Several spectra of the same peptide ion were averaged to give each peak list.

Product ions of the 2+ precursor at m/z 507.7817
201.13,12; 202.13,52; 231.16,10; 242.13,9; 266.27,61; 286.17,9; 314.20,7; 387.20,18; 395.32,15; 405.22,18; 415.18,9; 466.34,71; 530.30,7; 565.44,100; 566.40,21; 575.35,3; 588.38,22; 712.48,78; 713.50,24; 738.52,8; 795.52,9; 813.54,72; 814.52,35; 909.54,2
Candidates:
- SNTFVAEL[+6.0201]K | 99%
PTMs: a heavy SILAC label on L8
Formula: C39[13C]6H73N11O15
Calculated mass: 1013.5489 Da
Bond coverage: 6 of 8
Protein: Malate dehydrogenase (mdh, P61889)
Species: Escherichia coli
Residues whose order the peaks leave open: S1-N2, L8-K9
Peak labels: {"y5": 565.44, "y6": 712.48, "y7": 813.54, "y4": 466.34, "y2": 266.27, "b2": 202.13, "y7 iso1": 814.52, "y6 iso1": 713.50, "y5 iso1": 566.40, "y3": 395.32, "b3-NH3": 286.17, "y7-H2O": 795.52, "y8-H2O": 909.54}

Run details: Sample organism: Escherichia coli. Precursor fragmentation: HCD. Expect fragment mass errors of up to 0.5 m/z.